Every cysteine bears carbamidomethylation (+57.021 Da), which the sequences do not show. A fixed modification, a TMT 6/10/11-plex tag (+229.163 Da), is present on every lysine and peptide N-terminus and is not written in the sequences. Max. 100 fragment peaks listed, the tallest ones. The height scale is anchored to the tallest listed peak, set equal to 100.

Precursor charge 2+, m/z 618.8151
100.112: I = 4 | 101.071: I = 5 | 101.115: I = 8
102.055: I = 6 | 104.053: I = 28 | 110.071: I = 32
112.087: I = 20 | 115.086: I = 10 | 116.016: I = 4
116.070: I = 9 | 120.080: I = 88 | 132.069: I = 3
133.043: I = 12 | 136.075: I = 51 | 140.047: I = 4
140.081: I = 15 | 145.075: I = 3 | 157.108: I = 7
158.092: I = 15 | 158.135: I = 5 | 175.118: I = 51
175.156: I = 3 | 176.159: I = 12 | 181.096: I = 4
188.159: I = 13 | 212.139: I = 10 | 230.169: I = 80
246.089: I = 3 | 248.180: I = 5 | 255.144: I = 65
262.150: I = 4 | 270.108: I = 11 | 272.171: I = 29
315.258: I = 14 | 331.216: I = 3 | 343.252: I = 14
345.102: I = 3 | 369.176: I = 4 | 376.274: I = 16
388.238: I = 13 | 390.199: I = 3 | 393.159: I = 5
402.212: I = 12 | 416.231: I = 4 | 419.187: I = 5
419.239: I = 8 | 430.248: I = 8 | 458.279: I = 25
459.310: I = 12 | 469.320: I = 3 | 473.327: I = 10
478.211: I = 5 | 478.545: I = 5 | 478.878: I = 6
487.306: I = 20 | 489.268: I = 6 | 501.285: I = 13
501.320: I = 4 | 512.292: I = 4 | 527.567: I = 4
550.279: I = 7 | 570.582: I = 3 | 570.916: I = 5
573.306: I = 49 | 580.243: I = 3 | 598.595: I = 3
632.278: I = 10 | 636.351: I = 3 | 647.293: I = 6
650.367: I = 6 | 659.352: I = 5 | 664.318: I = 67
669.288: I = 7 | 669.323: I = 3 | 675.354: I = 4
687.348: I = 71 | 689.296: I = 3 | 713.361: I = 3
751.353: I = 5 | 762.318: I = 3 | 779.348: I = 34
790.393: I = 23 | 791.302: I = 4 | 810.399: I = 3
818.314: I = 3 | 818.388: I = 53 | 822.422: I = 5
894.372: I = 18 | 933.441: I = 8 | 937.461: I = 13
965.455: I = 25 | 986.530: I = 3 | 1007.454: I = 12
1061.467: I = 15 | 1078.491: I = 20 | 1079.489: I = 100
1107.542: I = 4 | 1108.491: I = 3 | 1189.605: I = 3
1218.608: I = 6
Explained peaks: y1 +R = 175.118, y2 +P = 272.171, y3 +F = 419.239, y4 +M = 550.279, y5 +N = 664.318, y6 +D = 779.348, y7 +D = 894.372, b1 +L = 343.252, b2 +D = 458.279, b3 +D = 573.306, b4 +N = 687.348, b5 +M = 818.388, b6 +F = 965.455, y1-H2O = 157.108, y1-NH3 = 158.092, y2-NH3 = 255.144, y3-NH3 = 402.212, y5-NH3 = 647.293, y6-NH3 = 762.318, a1 = 315.258, a4 = 659.352, a5 = 790.393, a6 = 937.461, int. NM = 246.089, int. DDN = 345.102, int. NMF = 393.159, immonium M = 104.053, immonium R-NH3 = 112.087, immonium F = 120.080, intact tag = 230.169
Peptide matches:
- LDDNMFPR - 0.99
Mods: only the fixed ones
Formula: C51[13C]4H86N13[15N]O16S
Calculated monoisotopic mass: 1235.6171 Da
Precursor error: -1.2 ppm
Measured neutral mass: 1235.616 Da
Order not shown by the fragments: none

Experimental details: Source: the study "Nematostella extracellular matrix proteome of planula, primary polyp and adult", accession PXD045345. The sample under study is from Nematostella vectensis. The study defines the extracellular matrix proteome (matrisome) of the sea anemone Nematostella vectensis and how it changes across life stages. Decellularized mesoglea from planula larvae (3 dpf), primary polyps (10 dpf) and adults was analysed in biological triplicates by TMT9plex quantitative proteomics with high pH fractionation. Experimental condition: material: decellularized mesoglea (extracellular matrix). Digestion: trypsin. Measured on Q Exactive.